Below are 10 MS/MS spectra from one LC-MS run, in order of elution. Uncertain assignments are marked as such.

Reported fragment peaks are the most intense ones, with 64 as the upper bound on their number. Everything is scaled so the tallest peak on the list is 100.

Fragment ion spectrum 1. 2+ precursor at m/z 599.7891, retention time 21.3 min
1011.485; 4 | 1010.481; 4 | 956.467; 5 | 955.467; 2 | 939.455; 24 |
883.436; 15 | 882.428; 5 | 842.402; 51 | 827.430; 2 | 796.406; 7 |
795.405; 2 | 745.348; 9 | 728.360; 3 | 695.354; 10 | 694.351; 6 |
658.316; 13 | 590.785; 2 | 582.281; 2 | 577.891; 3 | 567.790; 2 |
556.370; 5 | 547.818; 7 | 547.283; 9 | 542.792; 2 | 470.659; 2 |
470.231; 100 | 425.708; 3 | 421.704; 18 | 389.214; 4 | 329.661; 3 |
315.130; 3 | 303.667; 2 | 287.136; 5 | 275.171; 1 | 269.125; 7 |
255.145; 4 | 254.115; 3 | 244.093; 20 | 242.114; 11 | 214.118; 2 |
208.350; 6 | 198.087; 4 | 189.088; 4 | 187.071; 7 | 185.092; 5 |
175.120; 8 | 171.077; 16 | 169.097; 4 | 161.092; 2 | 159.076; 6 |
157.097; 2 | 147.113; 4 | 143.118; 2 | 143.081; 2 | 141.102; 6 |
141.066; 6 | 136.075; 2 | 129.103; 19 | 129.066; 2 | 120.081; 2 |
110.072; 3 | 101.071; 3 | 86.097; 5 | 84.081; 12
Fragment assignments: 244.093 (b3) | 129.103 (y1-18) | 883.436 (y8 13C) | 84.081 (immonium K-17) | 695.354 (y6 13C) | 547.283 (y5) | 796.406 (y7 13C) | 187.071 (b2) | 159.076 (a2) | 694.351 (y6) | 287.136 (a4) | 882.428 (y8) | 1011.485 (y10 13C) | 1010.481 (y10) | 389.214 (y3) | 147.113 (y1) | 101.071 (immonium Q) | 315.130 (b4) | 795.405 (y7) | 120.081 (immonium F) | 275.171 (y2)
Best candidate: ADGASTFGTNQK picked at isotope +2, 90%

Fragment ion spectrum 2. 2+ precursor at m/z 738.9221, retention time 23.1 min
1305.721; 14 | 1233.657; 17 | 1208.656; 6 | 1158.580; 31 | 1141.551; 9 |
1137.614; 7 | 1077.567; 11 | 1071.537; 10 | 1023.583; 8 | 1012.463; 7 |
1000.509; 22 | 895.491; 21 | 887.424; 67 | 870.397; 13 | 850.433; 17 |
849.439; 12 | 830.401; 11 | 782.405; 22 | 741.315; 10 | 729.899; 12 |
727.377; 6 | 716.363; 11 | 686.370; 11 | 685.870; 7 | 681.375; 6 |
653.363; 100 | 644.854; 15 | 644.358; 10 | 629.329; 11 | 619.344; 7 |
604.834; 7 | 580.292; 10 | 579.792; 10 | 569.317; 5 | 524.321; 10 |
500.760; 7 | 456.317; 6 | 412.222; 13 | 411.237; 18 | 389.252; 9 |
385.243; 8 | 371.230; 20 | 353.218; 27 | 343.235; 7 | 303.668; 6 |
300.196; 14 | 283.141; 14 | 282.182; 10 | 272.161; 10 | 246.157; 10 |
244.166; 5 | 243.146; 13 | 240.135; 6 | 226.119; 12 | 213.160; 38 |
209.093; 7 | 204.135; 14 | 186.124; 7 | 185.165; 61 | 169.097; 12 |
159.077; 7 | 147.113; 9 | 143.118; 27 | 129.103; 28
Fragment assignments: 653.363 (y12(2+)) | 129.103 (y1-18) | 143.118 (a2) | 782.405 (y7) | 895.491 (y8) | 411.237 (int. PANK) | 644.854 (y12-17(2+)) | 204.135 (y2) | 283.141 (int. PAN) | 1305.721 (y12) | 243.146 (int. GKG) | 729.899 (prec-17(2+)) | 282.182 (int. IPA) | 644.358 (y12-18(2+)) | 524.321 (int. PANKI) | 389.252 (y4) | 147.113 (y1) | 1023.583 (y9) | 619.344 (y6) | 186.124 (y2-18) | 604.834 (y11(2+)) | 1208.656 (y11) | 569.317 (y10(2+))
Best candidate: GIPANKIYTEGKGK picked at isotope +1, 99%

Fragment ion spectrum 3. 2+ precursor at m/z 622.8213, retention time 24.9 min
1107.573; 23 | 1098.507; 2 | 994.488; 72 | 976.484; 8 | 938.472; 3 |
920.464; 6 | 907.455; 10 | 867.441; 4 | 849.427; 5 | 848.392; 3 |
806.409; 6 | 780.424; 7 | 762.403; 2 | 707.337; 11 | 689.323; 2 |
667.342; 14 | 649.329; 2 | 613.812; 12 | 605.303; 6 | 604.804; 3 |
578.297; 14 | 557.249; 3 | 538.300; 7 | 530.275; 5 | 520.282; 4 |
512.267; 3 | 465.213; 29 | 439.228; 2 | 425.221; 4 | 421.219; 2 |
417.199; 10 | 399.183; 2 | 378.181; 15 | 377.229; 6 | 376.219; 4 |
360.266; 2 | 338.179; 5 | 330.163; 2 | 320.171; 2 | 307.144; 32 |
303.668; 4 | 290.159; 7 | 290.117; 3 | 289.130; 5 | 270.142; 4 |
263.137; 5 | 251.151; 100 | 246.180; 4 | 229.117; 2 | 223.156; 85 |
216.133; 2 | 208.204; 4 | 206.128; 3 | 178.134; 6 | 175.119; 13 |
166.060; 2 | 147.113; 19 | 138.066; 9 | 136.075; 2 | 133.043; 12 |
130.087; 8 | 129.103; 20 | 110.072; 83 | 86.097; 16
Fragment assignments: no assignments
Best candidate: unidentified

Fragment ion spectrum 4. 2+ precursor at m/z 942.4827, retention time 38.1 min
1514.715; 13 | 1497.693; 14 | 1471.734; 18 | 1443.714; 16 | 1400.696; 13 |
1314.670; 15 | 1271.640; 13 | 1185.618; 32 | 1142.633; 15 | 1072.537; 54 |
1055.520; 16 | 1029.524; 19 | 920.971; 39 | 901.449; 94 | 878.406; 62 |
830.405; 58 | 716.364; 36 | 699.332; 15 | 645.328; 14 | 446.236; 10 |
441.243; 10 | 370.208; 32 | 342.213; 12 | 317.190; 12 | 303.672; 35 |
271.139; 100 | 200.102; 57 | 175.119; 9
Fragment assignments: 271.139 (b3) | 901.449 (y9) | 830.405 (y8) | 200.102 (b2) | 1072.537 (y10) | 716.364 (y7) | 370.208 (b4) | 1185.618 (y11) | 1055.520 (y10-17) | 1443.714 (y13) | 699.332 (b7) | 1314.670 (y12) | 645.328 (y6) | 317.190 (y3) | 342.213 (a4) | 446.236 (y4) | 441.243 (b5) | 175.119 (y1)
Best candidate: AQAVAEEIK[Carbamyl]ANAQAEAAR, 90%

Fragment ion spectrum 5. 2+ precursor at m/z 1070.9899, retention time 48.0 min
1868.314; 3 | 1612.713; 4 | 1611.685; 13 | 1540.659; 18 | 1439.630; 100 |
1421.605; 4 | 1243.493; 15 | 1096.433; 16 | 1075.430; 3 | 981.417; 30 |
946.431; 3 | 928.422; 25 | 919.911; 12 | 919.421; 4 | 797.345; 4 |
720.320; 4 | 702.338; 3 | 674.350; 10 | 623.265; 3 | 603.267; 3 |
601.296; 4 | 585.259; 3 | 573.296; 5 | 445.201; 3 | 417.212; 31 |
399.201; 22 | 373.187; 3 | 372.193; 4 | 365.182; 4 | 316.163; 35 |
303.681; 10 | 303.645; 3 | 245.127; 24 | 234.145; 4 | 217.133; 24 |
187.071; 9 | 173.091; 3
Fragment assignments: 1439.630 (y13) | 316.163 (int. PFA) | 417.212 (int. PFAT) | 981.417 (y9) | 928.422 (y17(2+)) | 245.127 (int. PF) | 217.133 (int. PF-28) | 1096.433 (y10) | 919.911 (y17-17(2+)) | 674.350 (a7) | 187.071 (b2) | 601.296 (b6) | 720.320 (y13(2+)) | 919.421 (y17-18(2+)) | 1421.605 (y13-18) | 365.182 (b4-18) | 702.338 (b7) | 623.265 (y5) | 173.091 (int. AT)
Best candidate: EGVPFATPVFDGATEEE[Methyl]M[Oxidation]GK, 20% / EGVPFATPVFDGATEE[Methyl]EM[Oxidation]GK, 15% / none of these, 65%

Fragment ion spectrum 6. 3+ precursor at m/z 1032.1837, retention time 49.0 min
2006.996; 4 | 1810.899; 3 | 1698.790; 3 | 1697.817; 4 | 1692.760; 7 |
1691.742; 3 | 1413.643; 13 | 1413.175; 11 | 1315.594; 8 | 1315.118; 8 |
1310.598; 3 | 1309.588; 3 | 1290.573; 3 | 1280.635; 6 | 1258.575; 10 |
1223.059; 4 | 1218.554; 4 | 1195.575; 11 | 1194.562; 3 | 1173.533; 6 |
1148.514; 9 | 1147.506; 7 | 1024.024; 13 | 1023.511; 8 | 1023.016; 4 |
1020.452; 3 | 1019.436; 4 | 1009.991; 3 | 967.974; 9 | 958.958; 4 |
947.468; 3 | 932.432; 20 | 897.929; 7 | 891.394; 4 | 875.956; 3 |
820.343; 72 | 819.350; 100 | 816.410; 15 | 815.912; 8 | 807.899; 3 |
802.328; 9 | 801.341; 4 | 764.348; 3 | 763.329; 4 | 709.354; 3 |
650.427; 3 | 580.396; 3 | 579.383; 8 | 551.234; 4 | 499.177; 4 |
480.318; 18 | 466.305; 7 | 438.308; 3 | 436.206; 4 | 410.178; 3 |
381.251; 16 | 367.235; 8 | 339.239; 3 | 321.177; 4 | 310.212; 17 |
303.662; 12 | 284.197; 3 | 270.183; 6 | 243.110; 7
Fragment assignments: 819.350 (y8) | 932.432 (y9) | 480.318 (int. PVIAV) | 310.212 (int. PVI) | 381.251 (int. PVIA) | 1024.024 (b20-17(2+)) | 1413.175 (y27(2+)) | 1258.575 (y24(2+)) | 802.328 (y8-17) | 367.235 (b4) | 579.383 (b6) | 1023.511 (b20-18(2+)) | 1315.118 (y25(2+)) | 466.305 (b5) | 1173.533 (y22(2+)) | 270.183 (b3) | 436.206 (y4) | 551.234 (y5) | 321.177 (y3) | 801.341 (y8-18) | 1223.059 (y23(2+)) | 499.177 (int. PGNDD) | 1310.598 (y12 13C) | 438.308 (a5) | 1309.588 (y12) | 339.239 (a4) | 410.178 (y8(2+)) | 650.427 (b7) | 1194.562 (y11) | 284.197 (int. VIA)
Best candidate: LGVPVIAVVDTN[Deamidated]HSPEGVDYVIPGNDDSSK, 35% / none of these, 65%

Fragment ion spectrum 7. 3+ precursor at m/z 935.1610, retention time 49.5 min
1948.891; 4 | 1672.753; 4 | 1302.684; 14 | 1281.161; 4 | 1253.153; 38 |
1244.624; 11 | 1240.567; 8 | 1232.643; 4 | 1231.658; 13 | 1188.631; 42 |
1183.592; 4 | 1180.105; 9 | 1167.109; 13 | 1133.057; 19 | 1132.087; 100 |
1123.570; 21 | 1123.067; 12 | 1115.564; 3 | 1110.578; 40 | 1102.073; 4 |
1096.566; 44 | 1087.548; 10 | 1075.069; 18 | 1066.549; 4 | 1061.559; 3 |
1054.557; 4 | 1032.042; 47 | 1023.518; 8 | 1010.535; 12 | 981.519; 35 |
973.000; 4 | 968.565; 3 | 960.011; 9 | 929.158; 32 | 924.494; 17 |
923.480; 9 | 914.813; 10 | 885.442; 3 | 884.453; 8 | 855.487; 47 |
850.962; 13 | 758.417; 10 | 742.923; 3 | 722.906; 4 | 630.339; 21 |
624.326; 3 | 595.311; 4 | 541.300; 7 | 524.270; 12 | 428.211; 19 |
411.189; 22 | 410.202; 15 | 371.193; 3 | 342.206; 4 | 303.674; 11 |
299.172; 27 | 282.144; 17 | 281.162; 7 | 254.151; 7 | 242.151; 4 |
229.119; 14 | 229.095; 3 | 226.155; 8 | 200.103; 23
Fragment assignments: 1132.087 (y23(2+)) | 1032.042 (y21(2+)) | 1096.566 (y22(2+)) | 1188.631 (y24(2+)) | 1253.153 (y25(2+)) | 981.519 (y20(2+)) | 929.158 (prec-18(3+)) | 299.172 (b3) | 200.103 (b2) | 411.189 (b4-17) | 1123.570 (y23-17(2+)) | 428.211 (b4) | 282.144 (b3-17) | 924.494 (y19(2+)) | 410.202 (b4-18) | 1302.684 (y26(2+)) | 229.119 (int. VE) | 850.962 (y18(2+)) | 1123.067 (y23-18(2+)) | 524.270 (b5-17) | 1244.624 (y25-17(2+)) | 758.417 (y16(2+)) | 1087.548 (y22-18(2+)) | 1180.105 (y24-17(2+)) | 1023.518 (y21-17(2+)) | 281.162 (b3-18) | 541.300 (b5) | 342.206 (int. VEI) | 242.151 (int. AAV) | 595.311 (b6-17) | 973.000 (y20-17(2+)) | 722.906 (y15(2+))
Best candidate: QAVEIAETNFNAAAAVATK[Carbamyl]AASAAASRR, 35% / none of these, 65%

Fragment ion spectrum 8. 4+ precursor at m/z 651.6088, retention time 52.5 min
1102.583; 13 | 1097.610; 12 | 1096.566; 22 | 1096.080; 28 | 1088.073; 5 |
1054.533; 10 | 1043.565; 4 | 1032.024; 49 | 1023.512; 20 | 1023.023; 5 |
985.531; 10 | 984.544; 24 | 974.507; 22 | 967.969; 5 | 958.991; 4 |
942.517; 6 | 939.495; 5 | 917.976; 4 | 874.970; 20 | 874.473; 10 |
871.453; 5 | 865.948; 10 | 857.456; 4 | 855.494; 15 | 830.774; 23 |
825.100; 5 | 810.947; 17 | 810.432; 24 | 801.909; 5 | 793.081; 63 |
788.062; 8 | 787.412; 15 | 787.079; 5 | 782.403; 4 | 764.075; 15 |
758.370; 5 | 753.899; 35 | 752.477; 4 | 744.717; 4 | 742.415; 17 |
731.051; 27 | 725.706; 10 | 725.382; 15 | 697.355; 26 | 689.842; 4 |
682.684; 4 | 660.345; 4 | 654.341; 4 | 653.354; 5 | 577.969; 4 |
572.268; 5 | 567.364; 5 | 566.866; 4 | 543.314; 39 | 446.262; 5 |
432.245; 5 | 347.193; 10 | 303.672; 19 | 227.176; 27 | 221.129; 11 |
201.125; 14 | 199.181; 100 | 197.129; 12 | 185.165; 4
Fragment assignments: no assignments
Best candidate: no peptide assigned

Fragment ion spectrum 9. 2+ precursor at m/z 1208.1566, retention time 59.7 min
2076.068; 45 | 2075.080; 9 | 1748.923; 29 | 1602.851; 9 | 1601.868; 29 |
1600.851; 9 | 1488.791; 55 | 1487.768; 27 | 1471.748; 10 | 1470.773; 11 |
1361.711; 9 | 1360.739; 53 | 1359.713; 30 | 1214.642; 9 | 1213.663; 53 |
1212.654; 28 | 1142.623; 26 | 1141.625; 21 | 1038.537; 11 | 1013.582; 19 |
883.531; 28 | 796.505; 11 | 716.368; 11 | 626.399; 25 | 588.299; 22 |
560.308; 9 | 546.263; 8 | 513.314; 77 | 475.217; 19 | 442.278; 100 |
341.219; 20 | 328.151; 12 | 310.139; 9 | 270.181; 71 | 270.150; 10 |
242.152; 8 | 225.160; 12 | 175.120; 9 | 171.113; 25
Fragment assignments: 442.278 (y4) | 513.314 (y5) | 270.181 (b3) | 1488.791 (y14) | 1213.663 (y12 13C) | 1359.713 (y13) | 1748.923 (y16) | 1601.868 (y15) | 1212.654 (y12) | 883.531 (y9) | 1142.623 (y11 13C) | 171.113 (b2) | 626.399 (y6) | 1141.625 (y11) | 341.219 (b4) | 796.505 (y8) | 1470.773 (y14-18) | 1038.537 (b10-17) | 1471.748 (y14-17) | 175.120 (y1)
Best candidate: GLVAPVEFIQ[Deamidated]FAEESGLIAPLGR picked at isotope +1, 90%

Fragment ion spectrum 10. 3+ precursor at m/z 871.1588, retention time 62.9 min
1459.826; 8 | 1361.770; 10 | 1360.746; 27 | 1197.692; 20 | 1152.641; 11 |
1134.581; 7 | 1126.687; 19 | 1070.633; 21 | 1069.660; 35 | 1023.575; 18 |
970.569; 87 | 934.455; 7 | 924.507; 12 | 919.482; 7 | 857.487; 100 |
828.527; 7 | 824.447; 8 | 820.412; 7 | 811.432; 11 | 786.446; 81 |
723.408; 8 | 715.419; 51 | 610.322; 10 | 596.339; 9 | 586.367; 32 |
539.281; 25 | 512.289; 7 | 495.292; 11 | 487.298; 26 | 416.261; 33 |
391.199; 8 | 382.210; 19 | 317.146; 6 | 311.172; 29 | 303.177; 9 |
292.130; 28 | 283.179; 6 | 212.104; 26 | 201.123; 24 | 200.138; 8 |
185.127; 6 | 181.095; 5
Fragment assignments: 857.487 (y8) | 970.569 (y9) | 786.446 (y7) | 416.261 (y3) | 586.367 (y5) | 292.130 (int. YQ) | 1360.746 (y12) | 487.298 (y4) | 201.123 (a2) | 1197.692 (y11) | 303.177 (y2) | 391.199 (int. VYQ) | 1459.826 (y13) | 317.146 (int. TSQ) | 185.127 (int. LA)
Best candidate: N[Deamidated]LPSVPLTSQIVYQVLAAEVALQR picked at isotope +1, 60% / NLPSVPLTSQ[Deamidated]IVYQVLAAEVALQR picked at isotope +1, 15% / NLPSVPLTSQIVYQVLAAEVALQR picked at isotope +2, 15%

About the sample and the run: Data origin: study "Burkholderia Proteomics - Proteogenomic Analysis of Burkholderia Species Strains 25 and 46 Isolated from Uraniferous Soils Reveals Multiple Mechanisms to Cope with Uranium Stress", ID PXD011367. The sample material stems from Burkholderia sp. H5.7(2011). Sample conditions: strain: SRS-46; genome: SAMN08567954; material: cells; treatment: untreated (no uranium); dose: 0 µM uranium; time: 1 day; medium: 4 M medium with 0.04% yeast extract. Digest: trypsin. Mass spectrometer used: Q Exactive.